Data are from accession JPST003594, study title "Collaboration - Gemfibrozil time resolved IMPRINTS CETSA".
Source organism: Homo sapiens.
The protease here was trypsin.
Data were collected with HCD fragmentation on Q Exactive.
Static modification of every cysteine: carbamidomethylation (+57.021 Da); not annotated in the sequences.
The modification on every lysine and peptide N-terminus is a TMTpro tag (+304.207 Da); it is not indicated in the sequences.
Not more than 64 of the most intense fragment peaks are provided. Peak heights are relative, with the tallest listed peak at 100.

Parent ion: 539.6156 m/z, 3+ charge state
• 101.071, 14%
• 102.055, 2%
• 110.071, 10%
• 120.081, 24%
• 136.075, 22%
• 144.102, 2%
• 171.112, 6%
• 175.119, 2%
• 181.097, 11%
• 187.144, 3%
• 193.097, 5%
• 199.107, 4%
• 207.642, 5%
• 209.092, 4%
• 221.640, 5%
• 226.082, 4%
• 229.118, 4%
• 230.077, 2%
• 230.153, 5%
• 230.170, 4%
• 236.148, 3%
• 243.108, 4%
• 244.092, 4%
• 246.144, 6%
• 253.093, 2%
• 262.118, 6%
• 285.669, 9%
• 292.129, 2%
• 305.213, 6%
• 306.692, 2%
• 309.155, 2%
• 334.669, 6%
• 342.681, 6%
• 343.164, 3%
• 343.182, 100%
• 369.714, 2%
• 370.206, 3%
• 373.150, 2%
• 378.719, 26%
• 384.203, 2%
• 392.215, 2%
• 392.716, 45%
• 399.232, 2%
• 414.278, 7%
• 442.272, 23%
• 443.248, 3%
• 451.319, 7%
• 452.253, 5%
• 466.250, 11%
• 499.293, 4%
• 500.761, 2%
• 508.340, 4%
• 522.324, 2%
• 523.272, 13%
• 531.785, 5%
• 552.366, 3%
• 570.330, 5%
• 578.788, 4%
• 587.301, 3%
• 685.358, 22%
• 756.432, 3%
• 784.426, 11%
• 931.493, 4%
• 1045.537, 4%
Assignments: 101.071 -> imm Q; 110.071 -> imm H; 120.081 -> imm F; 171.112 -> internal PT-CO; 181.097 -> internal PT-H2O; 199.107 -> internal PT; 221.640 -> b1 2+; 229.118 -> y2-NH3; 243.108 -> internal NQ; 244.092 -> internal QD; 246.144 -> y2; 262.118 -> internal FN; 285.669 -> b2 2+; 305.213 -> whole tag; 334.669 -> b3-NH3 2+; 343.182 -> b3 2+; 384.203 -> b4-NH3 2+; 392.716 -> b4 2+; 414.278 -> a1; 442.272 -> b1; 466.250 -> b5 2+; 523.272 -> b6 2+; 570.330 -> b2; 578.788 -> b7-NH3 2+; 587.301 -> b7 2+; 685.358 -> b3; 756.432 -> a4; 784.426 -> b4; 931.493 -> b5; 1045.537 -> b6
Putative peptide: HQDVFNQPTLN (confidence 0.99)
Mods: only the fixed ones | Molecular formula: C65[13C]7H110N18[15N]2O22 | Calculated mass: 1615.8279 Da | Mass error: -1.8 ppm | Matched intensity: 71% | Backbone bonds with an ion: 8 of 10 | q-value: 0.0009 | Organism: Homo sapiens | Specificity: one end was not made by the enzyme